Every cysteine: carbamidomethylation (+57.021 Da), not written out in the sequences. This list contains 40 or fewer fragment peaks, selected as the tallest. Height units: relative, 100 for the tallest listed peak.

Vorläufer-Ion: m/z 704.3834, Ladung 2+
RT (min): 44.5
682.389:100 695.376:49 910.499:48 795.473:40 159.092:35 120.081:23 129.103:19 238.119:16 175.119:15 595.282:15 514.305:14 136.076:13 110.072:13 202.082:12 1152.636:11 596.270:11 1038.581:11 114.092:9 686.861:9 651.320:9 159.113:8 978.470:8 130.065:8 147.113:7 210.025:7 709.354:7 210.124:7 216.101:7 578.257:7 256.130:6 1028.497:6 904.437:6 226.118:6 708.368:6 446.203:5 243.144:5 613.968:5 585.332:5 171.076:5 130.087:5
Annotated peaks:
a1	114.092
y1	175.119
b2-H2O	238.119
internal NK	243.144
b2	256.130
y5	585.332
b5-H2O	595.282
b5-NH3	596.270
y6	682.389
precursor-H2O 2+	695.376
b6-H2O	708.368
b6-NH3	709.354
y7	795.473
y8	910.499
y10	1152.636
Ranked matches:
* [Acetyl]-VNNKDLPAPIER (90%)
Precursor error: +0.3 ppm; Explained intensity: 58%; Cleavages seen: 6 of 11; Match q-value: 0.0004; Stretches of unproven order: V1-N2, N3-K4, A8-E11

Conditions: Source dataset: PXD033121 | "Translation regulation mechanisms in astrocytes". The material is from Mus musculus. The enzyme used for digestion was trypsin. Setup: Q Exactive HF, HCD.